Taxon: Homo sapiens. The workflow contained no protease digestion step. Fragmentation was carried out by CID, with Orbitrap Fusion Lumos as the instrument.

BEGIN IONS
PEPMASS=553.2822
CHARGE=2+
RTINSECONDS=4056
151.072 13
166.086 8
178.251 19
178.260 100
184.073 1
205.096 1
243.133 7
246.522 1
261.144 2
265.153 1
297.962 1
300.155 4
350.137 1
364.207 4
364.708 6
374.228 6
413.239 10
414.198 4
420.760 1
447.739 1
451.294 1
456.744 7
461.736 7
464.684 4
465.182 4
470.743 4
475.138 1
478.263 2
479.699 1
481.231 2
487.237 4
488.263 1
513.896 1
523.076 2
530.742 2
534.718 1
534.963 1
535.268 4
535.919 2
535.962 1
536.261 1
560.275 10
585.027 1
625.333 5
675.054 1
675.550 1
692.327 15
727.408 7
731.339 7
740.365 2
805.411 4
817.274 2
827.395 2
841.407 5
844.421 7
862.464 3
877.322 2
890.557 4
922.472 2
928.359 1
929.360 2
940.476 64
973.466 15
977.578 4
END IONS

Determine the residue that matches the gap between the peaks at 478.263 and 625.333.
The peaks are 147.070 apart, matching phenylalanine (F) with residue mass 147.068.

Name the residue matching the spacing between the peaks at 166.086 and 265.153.
The interval measures 99.067 and matches valine (V), residue mass 99.068.

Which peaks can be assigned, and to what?
166.086 y1; 265.153 y2; 481.231 y4; 478.263 b4; 625.333 b5; 740.365 b6; 841.407 b7; 940.476 b8; 470.743 b8 2+; 922.472 b8-H2O; 461.736 b8-H2O 2+

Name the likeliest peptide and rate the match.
{"KTFTFDTVF": "fairly high, 95%"}
Apparently also in the isolation window: GEIIM[Oxidation]GNIEL, charge 2, m/z 552.78; its peaks: 261.144 y2; 300.155 b3; 374.228 y3; 413.239 b4; 560.275 b5; 692.327 y6; 731.339 b7; 805.411 y7; 844.421 b8; 973.466 b9